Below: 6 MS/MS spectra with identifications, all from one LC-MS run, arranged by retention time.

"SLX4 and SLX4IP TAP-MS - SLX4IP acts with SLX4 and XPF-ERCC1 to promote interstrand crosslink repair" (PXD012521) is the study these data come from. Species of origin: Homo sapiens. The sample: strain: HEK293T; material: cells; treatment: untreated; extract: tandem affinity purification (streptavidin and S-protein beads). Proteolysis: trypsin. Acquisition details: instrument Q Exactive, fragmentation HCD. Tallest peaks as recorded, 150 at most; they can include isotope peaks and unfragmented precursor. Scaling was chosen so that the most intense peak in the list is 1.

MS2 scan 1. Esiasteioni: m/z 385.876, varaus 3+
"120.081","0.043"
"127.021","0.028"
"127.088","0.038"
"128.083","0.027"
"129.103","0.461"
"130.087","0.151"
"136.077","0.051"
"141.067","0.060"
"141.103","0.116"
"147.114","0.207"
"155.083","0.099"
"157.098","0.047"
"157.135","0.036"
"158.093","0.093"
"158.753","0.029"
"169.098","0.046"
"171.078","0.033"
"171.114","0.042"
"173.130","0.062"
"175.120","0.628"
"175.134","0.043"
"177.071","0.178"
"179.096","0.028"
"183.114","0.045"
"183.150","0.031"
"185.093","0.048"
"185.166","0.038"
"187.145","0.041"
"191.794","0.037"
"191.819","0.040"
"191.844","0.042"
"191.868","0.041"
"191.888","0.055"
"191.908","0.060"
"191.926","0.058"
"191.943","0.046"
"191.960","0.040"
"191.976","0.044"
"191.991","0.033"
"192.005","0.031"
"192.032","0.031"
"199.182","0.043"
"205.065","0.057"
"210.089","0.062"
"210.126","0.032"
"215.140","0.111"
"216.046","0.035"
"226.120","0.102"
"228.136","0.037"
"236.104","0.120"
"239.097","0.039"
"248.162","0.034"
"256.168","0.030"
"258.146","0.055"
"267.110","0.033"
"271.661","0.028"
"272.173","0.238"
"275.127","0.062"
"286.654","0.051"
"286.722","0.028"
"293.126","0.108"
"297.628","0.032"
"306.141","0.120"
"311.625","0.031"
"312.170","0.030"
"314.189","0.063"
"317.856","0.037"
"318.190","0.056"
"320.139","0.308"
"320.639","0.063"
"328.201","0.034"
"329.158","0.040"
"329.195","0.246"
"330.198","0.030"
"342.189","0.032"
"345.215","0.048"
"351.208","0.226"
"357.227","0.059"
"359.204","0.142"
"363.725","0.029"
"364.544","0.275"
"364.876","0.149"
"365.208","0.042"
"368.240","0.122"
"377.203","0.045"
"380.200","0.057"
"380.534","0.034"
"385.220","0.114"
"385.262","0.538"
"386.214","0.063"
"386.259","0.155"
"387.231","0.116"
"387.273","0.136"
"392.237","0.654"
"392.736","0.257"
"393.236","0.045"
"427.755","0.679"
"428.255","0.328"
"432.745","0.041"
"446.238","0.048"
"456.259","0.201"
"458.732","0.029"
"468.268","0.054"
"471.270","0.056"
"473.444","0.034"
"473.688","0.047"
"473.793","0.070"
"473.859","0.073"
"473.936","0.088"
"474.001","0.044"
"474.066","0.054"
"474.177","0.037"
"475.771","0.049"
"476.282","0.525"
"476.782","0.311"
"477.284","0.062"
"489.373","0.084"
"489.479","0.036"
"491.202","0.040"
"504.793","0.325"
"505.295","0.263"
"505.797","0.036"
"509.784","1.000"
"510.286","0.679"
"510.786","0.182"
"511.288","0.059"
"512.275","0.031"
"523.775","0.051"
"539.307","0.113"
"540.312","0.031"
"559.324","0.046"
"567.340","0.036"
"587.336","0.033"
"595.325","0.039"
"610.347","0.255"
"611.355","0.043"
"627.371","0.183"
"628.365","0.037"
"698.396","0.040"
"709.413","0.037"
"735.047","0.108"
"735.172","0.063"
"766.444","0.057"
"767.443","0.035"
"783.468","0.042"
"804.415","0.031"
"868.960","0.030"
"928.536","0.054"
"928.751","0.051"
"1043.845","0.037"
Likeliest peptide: M[+15.9949]GPAGVAARPGR, 0.99
Source protein: Structure-specific endonuclease subunit SLX1 (SLX1A, Q9BQ83) | Residues whose order the peaks leave open: A7-R9, P10-G11
Peak assignments:
141.067: b2-CH4SO
158.093: y1-NH3
175.120: y1
177.071: a2
205.065: b2
226.120: int GPA
228.136: int AGV
312.170: y3-NH3
314.189: y6^2
317.856: y10^3
329.195: y3
330.198: y3 13C
363.725: y7^2
364.544: precursor-CH4SO^3
364.876: precursor-CH4SO^3 13C
365.208: precursor-CH4SO^3 13C2
380.200: precursor-NH3^3
380.534: precursor-NH3^3 13C
392.237: y8^2
392.736: y8^2 13C
393.236: y8^2 13C2
427.755: y9^2
428.255: y9^2 13C
468.268: y4-NH3
476.282: y10^2
476.782: y10^2 13C
477.284: y10^2 13C2
504.793: y11^2
505.295: y11^2 13C
505.797: y11^2 13C2
539.307: y5-NH3
540.312: y5-NH3 13C
610.347: y6-NH3
611.355: y6-NH3 13C
627.371: y6
709.413: y7-NH3
766.444: y8-NH3
767.443: y8-NH3 13C
783.468: y8

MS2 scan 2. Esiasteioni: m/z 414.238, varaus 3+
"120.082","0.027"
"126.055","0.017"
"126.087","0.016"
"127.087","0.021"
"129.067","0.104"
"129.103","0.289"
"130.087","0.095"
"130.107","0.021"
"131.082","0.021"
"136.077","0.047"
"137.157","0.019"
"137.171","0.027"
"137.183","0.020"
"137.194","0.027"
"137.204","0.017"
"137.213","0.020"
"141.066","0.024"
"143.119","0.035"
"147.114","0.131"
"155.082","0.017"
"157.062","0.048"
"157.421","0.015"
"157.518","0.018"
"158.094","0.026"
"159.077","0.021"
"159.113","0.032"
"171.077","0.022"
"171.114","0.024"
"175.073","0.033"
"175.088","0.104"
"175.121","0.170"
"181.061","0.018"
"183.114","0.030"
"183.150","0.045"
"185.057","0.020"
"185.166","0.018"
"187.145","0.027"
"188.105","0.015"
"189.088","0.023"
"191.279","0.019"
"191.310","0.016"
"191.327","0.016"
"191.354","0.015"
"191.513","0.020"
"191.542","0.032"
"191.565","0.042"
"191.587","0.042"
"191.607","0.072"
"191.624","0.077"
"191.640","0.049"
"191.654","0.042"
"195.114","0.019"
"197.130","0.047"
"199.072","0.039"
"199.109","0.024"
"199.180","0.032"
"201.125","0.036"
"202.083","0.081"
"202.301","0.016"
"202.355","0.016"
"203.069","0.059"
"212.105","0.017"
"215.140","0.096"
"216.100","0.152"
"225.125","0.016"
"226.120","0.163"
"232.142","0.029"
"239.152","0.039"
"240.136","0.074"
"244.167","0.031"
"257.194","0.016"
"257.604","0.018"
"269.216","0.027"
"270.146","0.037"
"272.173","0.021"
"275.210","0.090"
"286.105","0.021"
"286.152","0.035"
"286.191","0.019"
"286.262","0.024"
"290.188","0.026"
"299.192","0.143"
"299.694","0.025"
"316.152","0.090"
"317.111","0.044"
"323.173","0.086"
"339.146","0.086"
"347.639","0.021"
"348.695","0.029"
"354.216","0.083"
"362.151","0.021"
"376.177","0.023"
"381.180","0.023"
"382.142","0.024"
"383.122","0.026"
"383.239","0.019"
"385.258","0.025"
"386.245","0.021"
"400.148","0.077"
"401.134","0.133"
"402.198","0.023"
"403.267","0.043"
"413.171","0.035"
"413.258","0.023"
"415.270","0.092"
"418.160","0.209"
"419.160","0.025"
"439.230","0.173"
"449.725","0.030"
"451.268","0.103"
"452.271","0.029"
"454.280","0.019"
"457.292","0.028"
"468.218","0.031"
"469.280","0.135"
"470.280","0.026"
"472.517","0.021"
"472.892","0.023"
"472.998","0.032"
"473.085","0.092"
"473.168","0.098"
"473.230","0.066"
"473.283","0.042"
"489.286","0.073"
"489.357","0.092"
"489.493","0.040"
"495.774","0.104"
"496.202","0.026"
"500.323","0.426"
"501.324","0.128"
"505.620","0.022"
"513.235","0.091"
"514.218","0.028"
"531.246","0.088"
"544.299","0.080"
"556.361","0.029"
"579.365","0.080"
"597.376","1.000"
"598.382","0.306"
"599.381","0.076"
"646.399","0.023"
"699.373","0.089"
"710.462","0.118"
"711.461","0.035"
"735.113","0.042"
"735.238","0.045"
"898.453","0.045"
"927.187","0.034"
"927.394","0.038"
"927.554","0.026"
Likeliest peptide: TNSDILPPQKK, 0.99
Source protein: Structure-specific endonuclease subunit EME1 (EME1, Q96AY2) | Residues whose order the peaks leave open: T1-N2, S3-D4
Peak assignments:
129.103: y1-H2O
130.087: y1-NH3
130.107: y1-H2O 13C
147.114: y1
188.105: a2
199.072: b2-NH3
216.100: b2
275.210: y2
286.105: b3-NH3
299.192: y5^2
299.694: y5^2 13C
316.152: int SDI
317.111: int NSD
323.173: int PPQ
354.216: int PQK
385.258: y3-H2O
386.245: y3-NH3
400.148: b4-H2O
401.134: b4-NH3
403.267: y3
418.160: b4
419.160: b4 13C
451.268: int PPQK
452.271: int PPQK 13C
500.323: y4
501.324: y4 13C
513.235: b5-H2O
514.218: b5-NH3
531.246: b5
597.376: y5
598.382: y5 13C
599.381: y5 13C2
710.462: y6
711.461: y6 13C

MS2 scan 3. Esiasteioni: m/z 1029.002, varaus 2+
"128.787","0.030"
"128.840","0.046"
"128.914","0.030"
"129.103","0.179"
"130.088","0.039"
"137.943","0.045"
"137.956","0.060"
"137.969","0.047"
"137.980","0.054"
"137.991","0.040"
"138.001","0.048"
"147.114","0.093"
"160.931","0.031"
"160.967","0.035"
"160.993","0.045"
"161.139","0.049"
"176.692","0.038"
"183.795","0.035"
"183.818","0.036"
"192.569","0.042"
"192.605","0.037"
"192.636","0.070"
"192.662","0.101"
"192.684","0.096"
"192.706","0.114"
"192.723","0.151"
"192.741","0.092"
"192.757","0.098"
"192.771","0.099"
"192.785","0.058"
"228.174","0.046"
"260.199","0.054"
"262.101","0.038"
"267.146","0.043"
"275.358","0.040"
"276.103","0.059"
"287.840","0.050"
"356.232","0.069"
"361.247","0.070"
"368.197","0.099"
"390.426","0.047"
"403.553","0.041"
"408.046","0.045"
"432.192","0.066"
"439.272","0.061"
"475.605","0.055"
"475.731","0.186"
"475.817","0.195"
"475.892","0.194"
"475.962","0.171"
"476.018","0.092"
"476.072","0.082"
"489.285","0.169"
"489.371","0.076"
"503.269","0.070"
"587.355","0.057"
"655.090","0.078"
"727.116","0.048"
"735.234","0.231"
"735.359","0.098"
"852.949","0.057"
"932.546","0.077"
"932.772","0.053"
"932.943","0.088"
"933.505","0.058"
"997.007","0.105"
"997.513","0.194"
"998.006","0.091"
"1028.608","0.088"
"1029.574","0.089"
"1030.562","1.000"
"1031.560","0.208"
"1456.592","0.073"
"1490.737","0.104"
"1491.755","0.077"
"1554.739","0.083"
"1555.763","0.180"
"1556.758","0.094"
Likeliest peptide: VKQM[+15.9949]PFTEM[+15.9949]SEENITIK, 0.90
Source protein: DNA mismatch repair protein Msh2 (MSH2, P43246) | Residues whose order the peaks leave open: V1-K2, P5-M9, S10-I14
Peak assignments:
129.103: y1-H2O
130.088: y1-NH3
147.114: y1
228.174: b2
260.199: y2
356.232: b3
361.247: y3
439.272: b4-CH4SO
503.269: b4
933.505: y8
997.007: precursor-CH4SO^2
997.513: precursor-CH4SO^2 13C
998.006: precursor-CH4SO^2 13C2
1554.739: y13

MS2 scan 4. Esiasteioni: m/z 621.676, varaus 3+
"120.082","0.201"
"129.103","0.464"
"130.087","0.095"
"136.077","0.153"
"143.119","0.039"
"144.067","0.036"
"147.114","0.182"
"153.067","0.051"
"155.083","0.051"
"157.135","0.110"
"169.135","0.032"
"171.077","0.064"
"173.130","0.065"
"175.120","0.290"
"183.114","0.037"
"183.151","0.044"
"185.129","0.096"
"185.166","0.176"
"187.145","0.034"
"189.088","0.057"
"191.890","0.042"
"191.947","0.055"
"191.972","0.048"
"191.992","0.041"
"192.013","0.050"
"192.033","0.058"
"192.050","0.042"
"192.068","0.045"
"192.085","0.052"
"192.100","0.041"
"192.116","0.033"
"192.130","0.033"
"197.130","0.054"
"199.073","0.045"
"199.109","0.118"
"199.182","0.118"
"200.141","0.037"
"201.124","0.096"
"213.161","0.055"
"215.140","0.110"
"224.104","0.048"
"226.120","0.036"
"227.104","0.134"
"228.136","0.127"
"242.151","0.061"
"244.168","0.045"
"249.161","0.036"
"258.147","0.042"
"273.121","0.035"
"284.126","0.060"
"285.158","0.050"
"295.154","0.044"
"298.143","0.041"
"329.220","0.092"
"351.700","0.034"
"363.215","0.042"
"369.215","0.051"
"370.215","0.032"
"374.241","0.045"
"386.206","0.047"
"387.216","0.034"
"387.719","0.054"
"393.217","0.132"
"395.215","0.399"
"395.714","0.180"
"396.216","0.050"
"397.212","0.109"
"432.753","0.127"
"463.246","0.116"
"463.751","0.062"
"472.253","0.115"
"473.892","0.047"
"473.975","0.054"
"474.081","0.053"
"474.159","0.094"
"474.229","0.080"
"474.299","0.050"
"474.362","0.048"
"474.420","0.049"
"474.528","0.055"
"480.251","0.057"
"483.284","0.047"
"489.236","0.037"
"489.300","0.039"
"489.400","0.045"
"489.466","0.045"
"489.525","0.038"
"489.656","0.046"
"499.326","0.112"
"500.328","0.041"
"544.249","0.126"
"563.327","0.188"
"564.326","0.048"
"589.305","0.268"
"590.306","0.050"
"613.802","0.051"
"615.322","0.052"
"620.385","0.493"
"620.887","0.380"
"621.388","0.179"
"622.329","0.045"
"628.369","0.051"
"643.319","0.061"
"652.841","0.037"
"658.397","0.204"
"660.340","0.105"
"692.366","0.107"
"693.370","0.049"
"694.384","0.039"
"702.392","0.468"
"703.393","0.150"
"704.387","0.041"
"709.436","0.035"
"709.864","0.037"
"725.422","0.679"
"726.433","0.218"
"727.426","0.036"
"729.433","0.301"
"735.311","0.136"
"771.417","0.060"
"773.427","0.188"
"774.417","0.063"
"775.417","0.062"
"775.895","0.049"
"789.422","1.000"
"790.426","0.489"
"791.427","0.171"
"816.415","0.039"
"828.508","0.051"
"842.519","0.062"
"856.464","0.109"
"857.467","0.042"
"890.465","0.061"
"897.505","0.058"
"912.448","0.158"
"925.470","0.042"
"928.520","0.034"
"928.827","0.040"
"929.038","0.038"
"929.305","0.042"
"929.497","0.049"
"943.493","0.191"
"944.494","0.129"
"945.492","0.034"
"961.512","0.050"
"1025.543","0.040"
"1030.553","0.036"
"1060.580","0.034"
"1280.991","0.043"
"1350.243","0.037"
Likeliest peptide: KEM[+15.9949]ALLATSLPEGIM[+15.9949]VK, 0.99
Source protein: (E3-independent) E2 ubiquitin-conjugating enzyme (UBE2O, Q9C0C9) | Residues whose order the peaks leave open: K1-E2, M3-L5, T8-S9, G13-I14, M15-V16
Peak assignments:
129.103: y1-H2O
130.087: y1-NH3
147.114: y1
258.147: b2
284.126: int PEG
295.154: b5^2
329.220: y3-CH4SO
351.700: b6^2
363.215: y7-CH4SO^2
386.206: y7-H2O^2
387.216: b7^2
393.217: y3
395.215: y7^2
395.714: y7^2 13C
396.216: y7^2 13C2
397.212: int LPEG
472.253: b9-H2O^2
499.326: y5-CH4SO
500.328: y5-CH4SO 13C
544.249: int PEGIM[+15.9949]
563.327: y5
564.326: y5 13C
589.305: b5
590.306: b5 13C
628.369: y6-CH4SO
643.319: int PEGIM[+15.9949]V
692.366: y6
693.370: y6 13C
702.392: b6
703.393: b6 13C
725.422: y7-CH4SO
771.417: y7-H2O
773.427: b7
789.422: y7
790.426: y7 13C
791.427: y7 13C2
856.464: b8-H2O
857.467: b8-H2O 13C
897.505: b9-CH4SO
943.493: b9-H2O
944.494: b9-H2O 13C
945.492: b9-H2O 13C2
961.512: b9

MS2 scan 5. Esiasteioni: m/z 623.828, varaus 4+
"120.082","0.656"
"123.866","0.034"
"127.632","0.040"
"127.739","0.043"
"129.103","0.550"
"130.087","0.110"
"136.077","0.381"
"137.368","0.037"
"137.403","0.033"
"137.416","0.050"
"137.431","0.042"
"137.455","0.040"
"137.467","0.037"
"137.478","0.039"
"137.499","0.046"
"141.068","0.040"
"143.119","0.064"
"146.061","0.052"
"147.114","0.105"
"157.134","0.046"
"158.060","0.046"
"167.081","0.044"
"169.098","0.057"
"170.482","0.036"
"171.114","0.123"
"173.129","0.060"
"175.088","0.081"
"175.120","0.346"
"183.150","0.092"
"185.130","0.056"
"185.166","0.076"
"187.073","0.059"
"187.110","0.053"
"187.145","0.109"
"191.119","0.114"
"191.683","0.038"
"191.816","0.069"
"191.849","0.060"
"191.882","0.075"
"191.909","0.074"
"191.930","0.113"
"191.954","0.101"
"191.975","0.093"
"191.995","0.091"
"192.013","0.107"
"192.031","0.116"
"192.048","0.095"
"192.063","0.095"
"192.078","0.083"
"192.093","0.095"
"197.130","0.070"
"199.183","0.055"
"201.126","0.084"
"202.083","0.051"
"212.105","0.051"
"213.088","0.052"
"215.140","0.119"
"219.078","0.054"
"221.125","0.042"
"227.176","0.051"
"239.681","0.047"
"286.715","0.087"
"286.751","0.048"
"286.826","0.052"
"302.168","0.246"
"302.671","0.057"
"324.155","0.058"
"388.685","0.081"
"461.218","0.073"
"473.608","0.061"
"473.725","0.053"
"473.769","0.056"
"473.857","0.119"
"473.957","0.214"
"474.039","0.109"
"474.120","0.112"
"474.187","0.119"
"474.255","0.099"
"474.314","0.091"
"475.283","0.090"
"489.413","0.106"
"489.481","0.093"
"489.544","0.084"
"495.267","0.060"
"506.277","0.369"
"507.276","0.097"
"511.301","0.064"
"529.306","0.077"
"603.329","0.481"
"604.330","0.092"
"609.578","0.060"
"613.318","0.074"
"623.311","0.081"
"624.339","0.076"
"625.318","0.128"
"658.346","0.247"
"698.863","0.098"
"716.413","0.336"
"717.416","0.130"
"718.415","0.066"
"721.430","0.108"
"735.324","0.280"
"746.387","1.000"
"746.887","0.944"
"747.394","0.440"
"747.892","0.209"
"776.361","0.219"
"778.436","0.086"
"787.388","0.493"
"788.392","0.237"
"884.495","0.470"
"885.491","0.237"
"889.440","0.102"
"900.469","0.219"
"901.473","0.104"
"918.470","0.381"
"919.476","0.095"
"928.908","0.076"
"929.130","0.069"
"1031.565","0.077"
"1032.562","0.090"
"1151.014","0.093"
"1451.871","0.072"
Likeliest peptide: KVSDVEELTPPEHLSDLPPFSR, 0.99
Source protein: Condensin-2 complex subunit G2 (NCAPG2, Q86XI2) | Residues whose order the peaks leave open: K1-V5, P10-H13, S15-D16, P19-S21
Peak assignments:
120.082: F immonium
175.120: y1
302.168: y5^2
302.671: y5^2 13C
324.155: int PPE
461.218: int PPEH
506.277: y4
507.276: y4 13C
529.306: b5
603.329: y5
604.330: y5 13C
658.346: b6
716.413: y6
717.416: y6 13C
718.415: y6 13C2
746.387: y13^2
746.887: y13^2 13C
747.394: y13^2 13C2
747.892: y13^2 13C3
787.388: b7
788.392: b7 13C
900.469: b8
901.473: b8 13C
918.470: y8
919.476: y8 13C
1031.565: y9
1032.562: y9 13C

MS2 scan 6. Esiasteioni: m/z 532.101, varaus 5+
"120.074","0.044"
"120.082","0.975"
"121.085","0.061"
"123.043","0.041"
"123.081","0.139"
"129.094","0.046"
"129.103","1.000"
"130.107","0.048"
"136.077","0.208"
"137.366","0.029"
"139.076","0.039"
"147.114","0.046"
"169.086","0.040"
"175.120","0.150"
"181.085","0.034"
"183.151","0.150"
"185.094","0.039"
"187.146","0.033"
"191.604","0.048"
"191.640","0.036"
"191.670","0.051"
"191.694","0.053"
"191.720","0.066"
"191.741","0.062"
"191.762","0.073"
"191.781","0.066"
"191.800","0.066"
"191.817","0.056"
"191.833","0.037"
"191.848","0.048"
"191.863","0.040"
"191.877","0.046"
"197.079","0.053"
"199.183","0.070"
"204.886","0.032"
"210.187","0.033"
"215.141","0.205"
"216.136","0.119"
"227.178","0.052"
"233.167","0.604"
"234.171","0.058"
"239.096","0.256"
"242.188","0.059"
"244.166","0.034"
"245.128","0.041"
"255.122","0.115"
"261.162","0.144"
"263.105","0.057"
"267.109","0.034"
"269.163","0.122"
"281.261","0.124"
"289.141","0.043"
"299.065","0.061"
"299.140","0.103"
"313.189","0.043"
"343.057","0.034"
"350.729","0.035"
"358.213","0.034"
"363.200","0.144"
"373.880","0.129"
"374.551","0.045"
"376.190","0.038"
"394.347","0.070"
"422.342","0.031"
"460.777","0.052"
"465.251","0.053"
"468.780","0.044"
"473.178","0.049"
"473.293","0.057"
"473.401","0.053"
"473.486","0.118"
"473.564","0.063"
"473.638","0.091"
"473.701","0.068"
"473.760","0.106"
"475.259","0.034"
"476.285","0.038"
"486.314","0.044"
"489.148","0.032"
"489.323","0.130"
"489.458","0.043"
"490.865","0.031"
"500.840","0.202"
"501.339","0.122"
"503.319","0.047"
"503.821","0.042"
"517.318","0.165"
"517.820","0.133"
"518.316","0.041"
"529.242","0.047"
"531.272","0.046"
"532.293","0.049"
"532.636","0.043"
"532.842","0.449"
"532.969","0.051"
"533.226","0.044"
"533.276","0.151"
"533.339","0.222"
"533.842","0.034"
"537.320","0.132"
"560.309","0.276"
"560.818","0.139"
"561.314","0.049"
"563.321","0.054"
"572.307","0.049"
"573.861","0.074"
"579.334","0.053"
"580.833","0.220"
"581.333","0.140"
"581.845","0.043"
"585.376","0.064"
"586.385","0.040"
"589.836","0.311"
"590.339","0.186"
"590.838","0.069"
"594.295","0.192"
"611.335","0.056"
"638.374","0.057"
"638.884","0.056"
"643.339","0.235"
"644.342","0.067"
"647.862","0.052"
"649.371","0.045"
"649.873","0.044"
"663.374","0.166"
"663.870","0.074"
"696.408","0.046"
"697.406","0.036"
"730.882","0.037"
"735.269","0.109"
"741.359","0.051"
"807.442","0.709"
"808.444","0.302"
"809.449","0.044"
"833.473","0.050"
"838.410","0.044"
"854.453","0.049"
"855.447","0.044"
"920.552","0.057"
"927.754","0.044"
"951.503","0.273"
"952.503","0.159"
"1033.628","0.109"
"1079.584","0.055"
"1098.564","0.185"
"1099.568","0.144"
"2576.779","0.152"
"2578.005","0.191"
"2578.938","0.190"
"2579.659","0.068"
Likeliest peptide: YYKRPVLLIEFDPSKPFSLTSR, 0.90
Source protein: DNA repair endonuclease XPF (ERCC4, Q92889) | Residues whose order the peaks leave open: Y1-R4, P5-L7, F11-D12, P13-F17, T20-S21
Peak assignments:
120.082: F immonium
121.085: F immonium 13C
136.077: Y immonium
175.120: y1
245.128: y2-NH3
299.140: a2
313.189: int PSK
363.200: y3
373.880: y10^3
460.777: b7^2
476.285: y4
517.318: b8^2
517.820: b8^2 13C
560.309: y10^2
563.321: y5
573.861: b9^2
611.335: b4
638.374: b10^2
644.342: int PSKPFS
920.552: b7
1033.628: b8